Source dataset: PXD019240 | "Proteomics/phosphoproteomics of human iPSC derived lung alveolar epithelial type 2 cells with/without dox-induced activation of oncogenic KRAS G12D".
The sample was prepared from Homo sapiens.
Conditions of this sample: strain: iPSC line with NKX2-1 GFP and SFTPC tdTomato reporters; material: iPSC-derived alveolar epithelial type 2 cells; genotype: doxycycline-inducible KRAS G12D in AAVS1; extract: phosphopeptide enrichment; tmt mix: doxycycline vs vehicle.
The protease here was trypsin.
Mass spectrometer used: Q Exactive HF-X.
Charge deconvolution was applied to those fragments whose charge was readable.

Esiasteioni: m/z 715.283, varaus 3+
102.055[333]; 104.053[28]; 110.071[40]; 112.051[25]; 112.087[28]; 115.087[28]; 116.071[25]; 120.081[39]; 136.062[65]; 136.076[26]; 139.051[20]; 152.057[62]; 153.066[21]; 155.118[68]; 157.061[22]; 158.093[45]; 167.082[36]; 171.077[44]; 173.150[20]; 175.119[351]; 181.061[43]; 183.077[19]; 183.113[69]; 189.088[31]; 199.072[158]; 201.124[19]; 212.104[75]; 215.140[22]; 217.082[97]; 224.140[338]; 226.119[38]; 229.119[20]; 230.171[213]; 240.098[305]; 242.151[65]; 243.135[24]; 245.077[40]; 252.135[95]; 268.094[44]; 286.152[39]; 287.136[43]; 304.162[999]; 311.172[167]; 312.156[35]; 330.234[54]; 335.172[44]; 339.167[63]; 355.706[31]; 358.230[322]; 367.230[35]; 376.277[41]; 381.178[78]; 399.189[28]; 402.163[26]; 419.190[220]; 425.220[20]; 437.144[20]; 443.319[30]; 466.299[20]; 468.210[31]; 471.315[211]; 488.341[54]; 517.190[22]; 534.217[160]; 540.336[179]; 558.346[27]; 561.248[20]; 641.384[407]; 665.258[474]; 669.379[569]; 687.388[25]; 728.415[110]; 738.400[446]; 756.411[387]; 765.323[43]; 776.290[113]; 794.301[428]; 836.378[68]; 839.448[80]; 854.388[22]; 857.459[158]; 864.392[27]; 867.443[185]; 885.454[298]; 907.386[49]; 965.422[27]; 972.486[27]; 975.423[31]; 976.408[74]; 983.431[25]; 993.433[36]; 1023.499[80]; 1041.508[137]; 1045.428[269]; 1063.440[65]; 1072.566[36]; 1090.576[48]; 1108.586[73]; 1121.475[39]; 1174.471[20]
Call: [TMT6plex]-QLSES[Phospho]ESS[Phospho]LEMDDER (prob. 60%) or [TMT6plex]-QLS[Phospho]ESESS[Phospho]LEMDDER (prob. 30%)
Positional isomers that this scan does not fully resolve.
Annotated peaks for the leading candidate: 175.119 y1+ +R | 304.162 y2+ +E | 419.190 y3+ +D | 534.217 y4+ +D | 665.258 y5+ +M | 794.301 y6+ +E | 907.386 y7+ +L | 358.230 b1+ +[TMT6plex]-Q | 471.315 b2+ +L | 558.346 b3+ +S | 687.388 b4+ +E | 854.388 b5+ +S[Phospho] | 983.431 b6+ +E | 158.093 y1-NH3+ | 286.152 y2-H2O+ | 287.136 y2-NH3+ | 402.163 y3-NH3+ | 517.190 y4-NH3+ | 776.290 y6-H2O+ | 976.408 y8-H3PO4+ | 1063.440 y9-H3PO4+ | 540.336 b3-H2O+ | 669.379 b4-H2O+ | 756.411 b5-H3PO4+ | 836.378 b5-H2O+ | 885.454 b6-H3PO4+ | 965.422 b6-H2O+ | 972.486 b7-H3PO4+ | 330.234 a1+ | 443.319 a2+ | 183.113 internal LS-H2O | 189.088 internal SE-CO | 199.072 internal SE-H2O | 201.124 internal LS | 215.140 internal LE-CO | 217.082 internal SE | 243.135 internal LE | 245.077 internal DE | 102.055 imm E | 104.053 imm M | 112.087 imm R-NH3 | 230.171 whole tag